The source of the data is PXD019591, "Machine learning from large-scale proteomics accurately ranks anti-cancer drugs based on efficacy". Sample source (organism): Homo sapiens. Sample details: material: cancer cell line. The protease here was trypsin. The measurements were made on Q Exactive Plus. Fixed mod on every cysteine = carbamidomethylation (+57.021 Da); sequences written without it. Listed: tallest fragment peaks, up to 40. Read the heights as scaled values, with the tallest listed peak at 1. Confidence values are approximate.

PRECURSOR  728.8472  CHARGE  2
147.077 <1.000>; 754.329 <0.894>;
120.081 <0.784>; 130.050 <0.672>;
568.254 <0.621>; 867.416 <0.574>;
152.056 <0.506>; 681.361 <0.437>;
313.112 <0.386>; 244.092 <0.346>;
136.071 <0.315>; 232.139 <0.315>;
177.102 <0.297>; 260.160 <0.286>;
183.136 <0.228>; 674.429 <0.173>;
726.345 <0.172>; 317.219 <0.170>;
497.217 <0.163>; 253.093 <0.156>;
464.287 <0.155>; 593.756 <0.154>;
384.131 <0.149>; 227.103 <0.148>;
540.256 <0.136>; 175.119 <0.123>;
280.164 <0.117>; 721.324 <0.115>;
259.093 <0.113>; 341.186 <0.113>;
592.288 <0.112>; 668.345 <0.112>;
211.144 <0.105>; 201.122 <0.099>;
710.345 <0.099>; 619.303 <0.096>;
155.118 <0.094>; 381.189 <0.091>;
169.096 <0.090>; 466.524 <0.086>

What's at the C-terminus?
Glutamine (Q).

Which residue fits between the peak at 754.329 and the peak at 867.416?
A difference of 113.087 is observed; it matches leucine or isoleucine (L/I), residue mass 113.084.

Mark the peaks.
y1-NH3 130.050, y1 147.077, int SL 201.122, int NE 244.092, b2 253.093, y2 260.160, b3 384.131, b4 497.217, a5 540.256, b5 568.254, b6 754.329, b7 867.416

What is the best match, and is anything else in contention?
HDMLAWINESLQ
Est. probability: 99%
Alternatives: nothing close